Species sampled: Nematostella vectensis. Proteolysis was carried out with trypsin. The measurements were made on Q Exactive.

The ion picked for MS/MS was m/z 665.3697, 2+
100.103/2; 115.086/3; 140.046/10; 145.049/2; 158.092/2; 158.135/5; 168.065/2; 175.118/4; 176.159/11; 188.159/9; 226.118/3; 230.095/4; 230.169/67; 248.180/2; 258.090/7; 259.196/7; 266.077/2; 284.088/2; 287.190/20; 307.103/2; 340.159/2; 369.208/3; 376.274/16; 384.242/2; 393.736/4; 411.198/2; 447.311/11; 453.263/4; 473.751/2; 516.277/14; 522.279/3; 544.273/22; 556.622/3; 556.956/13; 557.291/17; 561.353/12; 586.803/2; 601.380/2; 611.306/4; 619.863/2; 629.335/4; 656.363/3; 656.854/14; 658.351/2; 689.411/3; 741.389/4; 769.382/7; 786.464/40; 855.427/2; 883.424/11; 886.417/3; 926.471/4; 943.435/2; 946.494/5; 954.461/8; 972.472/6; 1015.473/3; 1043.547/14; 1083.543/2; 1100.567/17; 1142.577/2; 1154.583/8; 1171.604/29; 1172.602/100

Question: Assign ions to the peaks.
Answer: 376.274 -> y1, 447.311 -> y2, 561.353 -> y3, 689.411 -> y4, 786.464 -> y5, 393.736 -> y5^2, 946.494 -> y6, 473.751 -> y6^2, 1043.547 -> y7, 522.279 -> y7^2, 287.190 -> b1, 384.242 -> b2, 544.273 -> b3, 769.382 -> b5, 883.424 -> b6, 954.461 -> b7, 259.196 -> a1, 516.277 -> a3, 741.389 -> a5, 855.427 -> a6, 926.471 -> a7, 656.363 -> parent-18^2, 656.854 -> parent-17^2, 340.159 -> internal-PQN, 411.198 -> internal-PQNA, 230.169 -> cleaved tag

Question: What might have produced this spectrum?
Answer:
- (tmt)-GPC(cam)PQNAK(tmt): near certain